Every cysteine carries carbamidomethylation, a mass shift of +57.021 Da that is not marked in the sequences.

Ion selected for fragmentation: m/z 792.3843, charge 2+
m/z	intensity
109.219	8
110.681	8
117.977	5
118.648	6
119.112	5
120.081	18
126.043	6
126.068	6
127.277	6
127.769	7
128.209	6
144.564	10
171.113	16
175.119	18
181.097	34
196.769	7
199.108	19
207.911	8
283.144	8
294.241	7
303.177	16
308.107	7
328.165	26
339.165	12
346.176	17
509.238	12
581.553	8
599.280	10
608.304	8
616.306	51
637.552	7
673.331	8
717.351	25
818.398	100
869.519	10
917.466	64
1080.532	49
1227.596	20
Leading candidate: GTPTFYVTTPSEGAR
P(correct): 0.90
Elemental formula: C70H106N18O24
Calculated monoisotopic mass: 1582.7627 Da
Error: -5.5 ppm
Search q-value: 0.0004
Organism: Dicentrarchus labrax
Precursor neutral mass: 1582.754 Da
Annotation: 175.119: y(1), 303.177: y(3), 616.306: y(6), 717.351: y(7), 818.398: y(8), 917.466: y(9), 1080.532: y(10), 1227.596: y(11), 599.280: y(6)-NH3, 339.165: b(4)-H2O, 171.113: int TP-CO, 181.097: int TP-H2O, 199.108: int TP, 328.165: int PTF-H2O, 346.176: int PTF, 509.238: int PTFY, 608.304: int PTFYV, 120.081: imm F

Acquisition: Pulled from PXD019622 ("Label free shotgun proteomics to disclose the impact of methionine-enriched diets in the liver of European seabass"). The sample analysed here came from Dicentrarchus labrax. Sample conditions: material: liver; time: 85 days of feeding. The proteins had been digested by trypsin. Mass spectrometer used: Q Exactive.